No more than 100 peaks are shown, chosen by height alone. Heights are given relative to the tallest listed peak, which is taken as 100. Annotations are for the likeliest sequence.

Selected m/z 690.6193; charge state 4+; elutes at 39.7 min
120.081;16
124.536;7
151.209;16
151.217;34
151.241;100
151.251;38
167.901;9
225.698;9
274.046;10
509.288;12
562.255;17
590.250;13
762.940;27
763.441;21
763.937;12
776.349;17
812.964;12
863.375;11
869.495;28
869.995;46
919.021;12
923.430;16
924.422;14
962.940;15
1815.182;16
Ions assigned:
562.255	y5
776.349	y7
923.430	y8
762.940	b15++
869.495	b18++
919.021	b19++
120.081	imm(F)
763.441	b15++ iso1
763.937	b15++ iso2
869.995	b18++ iso1
Peptide call: LRLQKRGTGGVDTAAVGGVFDVSNADR
P(correct): 60%
Also possible: none found

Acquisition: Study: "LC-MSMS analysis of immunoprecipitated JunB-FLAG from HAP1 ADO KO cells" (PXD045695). The sample derives from Homo sapiens. Conditions of this sample: strain: HAP1; material: cells; genotype: ADO knockout, transfected with JUNB-FLAG plasmid; health: chronic myelogenous leukemia derived cell line; treatment: non-targeting control siRNA; dose: 25 nM siRNA; medium: IMDM; extract: JUNB-FLAG immunoprecipitation (Flag-Trap), Arg-C digest. Precursors were fragmented using HCD; instrument: Orbitrap Eclipse.